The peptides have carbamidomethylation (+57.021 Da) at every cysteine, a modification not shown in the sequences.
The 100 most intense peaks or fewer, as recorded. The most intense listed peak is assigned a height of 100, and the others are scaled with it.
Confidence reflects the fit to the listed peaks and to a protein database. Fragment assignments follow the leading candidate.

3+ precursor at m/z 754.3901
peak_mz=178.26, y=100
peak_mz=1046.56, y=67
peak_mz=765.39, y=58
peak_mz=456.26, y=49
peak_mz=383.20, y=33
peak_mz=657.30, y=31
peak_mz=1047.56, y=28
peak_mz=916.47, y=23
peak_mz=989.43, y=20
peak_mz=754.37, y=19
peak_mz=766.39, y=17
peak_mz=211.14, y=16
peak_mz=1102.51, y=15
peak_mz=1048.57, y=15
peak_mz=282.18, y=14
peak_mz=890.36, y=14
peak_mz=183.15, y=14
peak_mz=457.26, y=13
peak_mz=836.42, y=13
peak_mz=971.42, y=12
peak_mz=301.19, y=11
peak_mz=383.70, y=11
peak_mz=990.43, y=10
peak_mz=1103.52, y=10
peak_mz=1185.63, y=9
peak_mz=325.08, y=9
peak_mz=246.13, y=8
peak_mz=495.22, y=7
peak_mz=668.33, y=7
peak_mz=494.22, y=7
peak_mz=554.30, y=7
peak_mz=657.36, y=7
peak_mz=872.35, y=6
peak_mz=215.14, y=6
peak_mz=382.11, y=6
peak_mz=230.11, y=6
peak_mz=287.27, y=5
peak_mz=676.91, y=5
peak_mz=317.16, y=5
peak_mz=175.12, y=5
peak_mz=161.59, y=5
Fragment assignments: 175.12 y1 +R; 456.26 y4 +PSP; 668.33 y6 +PD; 765.39 y7 +P; 383.20 y7²⁺; 836.42 y8 +A; 1046.56 y10 +PL; 890.36 b10; 989.43 b11 +V; 1102.51 b12 +L; 872.35 b10-H2O; 971.42 b11-H2O; 183.15 int LP-CO; 211.14 int LP; 230.11 int GAT; 282.18 int PLA; 494.22 int PPDPS; 383.70 y7²⁺ M+1; 457.26 y4 M+1; 766.39 y7 M+1; 990.43 b11 M+1; 1047.56 y10 M+1; 1048.57 y10 M+2; 1103.52 b12 M+1
Shortlist:
1. CVGSGGATE[Methyl]GVLLPLAPPDPSPR (outside chance)

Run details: The sample: organism: Papio (baboon). enzyme=trypsin. MS instrument: Orbitrap Fusion Lumos | fragmentation: HCD.